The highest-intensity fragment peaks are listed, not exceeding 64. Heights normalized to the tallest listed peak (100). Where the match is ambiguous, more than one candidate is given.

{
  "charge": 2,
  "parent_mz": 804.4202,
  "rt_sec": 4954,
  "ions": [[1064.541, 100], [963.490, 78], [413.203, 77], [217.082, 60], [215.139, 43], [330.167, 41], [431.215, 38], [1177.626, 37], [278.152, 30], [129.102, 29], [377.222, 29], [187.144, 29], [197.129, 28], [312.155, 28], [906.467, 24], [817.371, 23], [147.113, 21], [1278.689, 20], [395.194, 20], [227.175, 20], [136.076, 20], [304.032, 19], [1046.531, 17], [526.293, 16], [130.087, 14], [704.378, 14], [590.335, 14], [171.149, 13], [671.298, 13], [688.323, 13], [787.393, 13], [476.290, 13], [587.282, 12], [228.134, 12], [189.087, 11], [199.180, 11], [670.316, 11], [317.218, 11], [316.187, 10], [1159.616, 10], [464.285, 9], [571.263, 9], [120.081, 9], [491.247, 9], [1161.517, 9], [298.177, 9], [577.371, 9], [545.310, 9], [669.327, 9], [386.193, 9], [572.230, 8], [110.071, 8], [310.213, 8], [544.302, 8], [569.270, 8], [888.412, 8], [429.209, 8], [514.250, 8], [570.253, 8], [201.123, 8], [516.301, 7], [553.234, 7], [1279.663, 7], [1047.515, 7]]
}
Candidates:
#1 TDLTLTGTTNNVVMK (secure)
PTMs: none | Monoisotopic mass: 1606.8236 Da | Precursor error: +1.4 ppm | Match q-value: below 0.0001 | Neutral mass: 1606.826 Da | Order taken from the database: T1-D2
Assigned peaks:
* 129.10 = y1-H2O
* 130.09 = y1-NH3
* 147.11 = y1
* 187.14 = int(LT-CO)
* 189.09 = a2
* 197.13 = int(LT-H2O)
* 215.14 = int(LT)
* 217.08 = b2
* 278.15 = y2
* 298.18 = int(TLT-H2O)
* 312.16 = b3-H2O
* 316.19 = int(TLT)
* 330.17 = b3
* 377.22 = y3
* 413.20 = b4-H2O
* 429.21 = int(TNNV)
* 431.22 = b4
* 476.29 = y4
* 516.30 = a5
* 526.29 = b5-H2O
* 544.30 = b5
* 590.34 = y5
* 704.38 = y6
* 906.47 = y8
* 963.49 = y9
* 1046.53 = y10-H2O
* 1047.52 = y10-NH3
* 1064.54 = y10
* 1159.62 = y11-H2O
* 1177.63 = y11
* 1278.69 = y12

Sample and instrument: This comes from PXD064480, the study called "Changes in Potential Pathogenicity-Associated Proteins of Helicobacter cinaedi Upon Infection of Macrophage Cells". The sample was sourced from Helicobacter cinaedi CCUG 18818 = ATCC BAA-847. Sample details: strain: ATCC BAA-847. Digestion: trypsin. MS used: Q Exactive HF.